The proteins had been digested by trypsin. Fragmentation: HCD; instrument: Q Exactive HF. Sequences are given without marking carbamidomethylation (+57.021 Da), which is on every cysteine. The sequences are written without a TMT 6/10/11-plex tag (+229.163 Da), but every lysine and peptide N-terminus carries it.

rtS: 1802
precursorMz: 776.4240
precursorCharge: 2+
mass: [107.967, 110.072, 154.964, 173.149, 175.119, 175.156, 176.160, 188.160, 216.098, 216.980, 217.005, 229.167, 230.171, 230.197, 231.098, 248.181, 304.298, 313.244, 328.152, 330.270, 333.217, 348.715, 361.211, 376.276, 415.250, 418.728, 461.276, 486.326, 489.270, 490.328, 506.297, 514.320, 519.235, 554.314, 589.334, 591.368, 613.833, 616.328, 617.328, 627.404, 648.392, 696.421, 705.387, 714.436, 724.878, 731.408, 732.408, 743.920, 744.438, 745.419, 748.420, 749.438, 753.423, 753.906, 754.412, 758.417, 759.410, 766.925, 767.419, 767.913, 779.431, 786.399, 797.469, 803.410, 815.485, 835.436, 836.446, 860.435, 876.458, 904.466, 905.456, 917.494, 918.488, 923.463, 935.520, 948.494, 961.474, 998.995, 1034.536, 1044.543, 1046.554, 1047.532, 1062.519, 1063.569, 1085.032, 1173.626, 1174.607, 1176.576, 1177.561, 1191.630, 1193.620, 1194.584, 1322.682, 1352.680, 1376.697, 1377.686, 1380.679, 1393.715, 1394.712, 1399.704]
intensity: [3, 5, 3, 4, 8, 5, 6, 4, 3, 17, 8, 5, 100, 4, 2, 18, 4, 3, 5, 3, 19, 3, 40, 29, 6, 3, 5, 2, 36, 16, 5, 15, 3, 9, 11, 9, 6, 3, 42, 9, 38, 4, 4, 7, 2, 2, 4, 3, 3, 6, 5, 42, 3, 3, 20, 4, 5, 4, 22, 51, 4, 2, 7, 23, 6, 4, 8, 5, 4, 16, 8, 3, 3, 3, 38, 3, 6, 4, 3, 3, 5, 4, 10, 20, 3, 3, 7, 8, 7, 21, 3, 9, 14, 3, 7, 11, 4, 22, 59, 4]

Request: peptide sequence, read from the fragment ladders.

The 2+ precursor ion, m/z 776.4240, has neutral mass 1550.833 Da.

Reading from the C-terminal end, the y series starts at water plus a proton (19.018):
y1 376.276: +357.258 = K(+229.16)
y2 490.328: +114.052 = N
y3 591.368: +101.040 = T
y4 648.392: +57.024 = G
y5 749.438: +101.046 = T
y6 935.520: +186.082 = W
y7 1063.569: +128.049 = Q
y8 1191.630: +128.061 = Q
Last y ion to MH+: 360.21 = M with the terminal +229.16

b ladder from the N-terminus, baseline proton = 1.007:
b1 361.211: +360.204 = M with the terminal +229.16
b2 489.270: +128.059 = Q
b3 617.328: +128.058 = Q
b4 803.410: +186.082 = W
b5 904.466: +101.056 = T
b6 961.474: +57.008 = G
b7 1062.519: +101.045 = T
b8 1176.576: +114.057 = N
Taking water and the last b ion from MH+ leaves 357.25 = K(+229.16)

matched_peptide = MQQWTGTNK; calculated_mass = 1550.828 Da.

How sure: 99%
Assignments: tag ion (230.171); precursor-NH3^2 (767.913); y5 (749.438); b3 (617.328); b1 (361.211); y4 (648.392); y6 (935.520); b2 (489.270); y1 (376.276); b4 (803.410); precursor-H2O^2 (767.419); y8 (1191.630); y7 (1063.569); a1 (333.217); b5 (904.466); y2 (490.328); a3 (589.334); b7 (1062.519); y3 (591.368); b8 (1176.576); y8-NH3 (1174.607); b6 (961.474); y7-NH3 (1046.554); a2 (461.276); a5 (876.458); y5-NH3 (732.408); y8-H2O (1173.626); a7 (1034.536); internal TN (216.098); y6-NH3 (918.488); y6-H2O (917.494)